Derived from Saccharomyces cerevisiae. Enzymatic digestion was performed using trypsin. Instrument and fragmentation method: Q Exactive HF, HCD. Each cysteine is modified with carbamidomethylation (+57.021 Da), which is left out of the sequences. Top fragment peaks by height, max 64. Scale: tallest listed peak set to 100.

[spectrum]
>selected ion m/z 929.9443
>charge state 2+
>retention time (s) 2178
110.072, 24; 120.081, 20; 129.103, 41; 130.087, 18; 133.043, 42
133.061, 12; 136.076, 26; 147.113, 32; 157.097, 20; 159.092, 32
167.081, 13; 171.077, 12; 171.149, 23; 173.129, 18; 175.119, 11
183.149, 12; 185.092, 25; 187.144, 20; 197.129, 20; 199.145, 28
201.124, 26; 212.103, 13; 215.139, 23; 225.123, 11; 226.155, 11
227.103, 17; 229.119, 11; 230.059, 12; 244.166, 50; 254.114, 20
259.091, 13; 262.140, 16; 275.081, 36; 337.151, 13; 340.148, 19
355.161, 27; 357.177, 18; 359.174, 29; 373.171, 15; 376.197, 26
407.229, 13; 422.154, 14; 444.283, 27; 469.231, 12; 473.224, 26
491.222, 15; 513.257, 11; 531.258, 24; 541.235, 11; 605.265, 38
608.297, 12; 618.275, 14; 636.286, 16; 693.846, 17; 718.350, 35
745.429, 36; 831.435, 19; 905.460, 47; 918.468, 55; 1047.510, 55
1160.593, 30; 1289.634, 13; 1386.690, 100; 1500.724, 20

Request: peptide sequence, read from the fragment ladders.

Precursor record: m/z 929.9443 | charge 2+ | neutral mass 1857.874 Da.

y fragments, read from the C-terminus, starting with one water and one proton (19.018):
y1 175.119: +156.101 = R
y3 376.197: +201.078 = tentatively N + S, order unknown
y4 491.222: +115.025 = D
y5 605.265: +114.043 = N
y6 718.350: +113.085 = L/I
y7 831.435: +113.085 = L/I
y8 918.468: +87.033 = S
y9 1047.510: +129.042 = E
y10 1160.593: +113.083 = L/I
y11 1289.634: +129.041 = E
y12 1386.690: +97.056 = P
y13 1500.724: +114.034 = N
Taking the last y ion from MH+ leaves 358.16 = unidentified residues

b ions: N-terminus first, starting mass one proton (1.007):
b2 199.145: +198.138 = maybe V + V
b3 359.174: +160.029 = C(+57.02)
b4 473.224: +114.050 = N

Putting the steps together: [gap 198.138]CNPELESLLND[gap 201.078]R. This is not a full sequence. Any L could be I.

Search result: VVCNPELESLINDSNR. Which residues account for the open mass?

198.138 Da is VV, whose residues add up to 198.137.
201.078 Da is SN, whose residues add up to 201.075.
The peptide's calculated mass is 1857.889 Da.

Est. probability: 0.90
Fragment matches: 133.043 [imm. C(cam)], 171.149 [a2], 175.119 [y1], 199.145 [b2], 359.174 [b3], 376.197 [y3], 469.231 [internal PELE], 473.224 [b4], 491.222 [y4], 605.265 [y5], 693.846 [y12++], 718.350 [y6], 831.435 [y7], 918.468 [y8], 1047.510 [y9], 1160.593 [y10], 1289.634 [y11], 1386.690 [y12], 1500.724 [y13]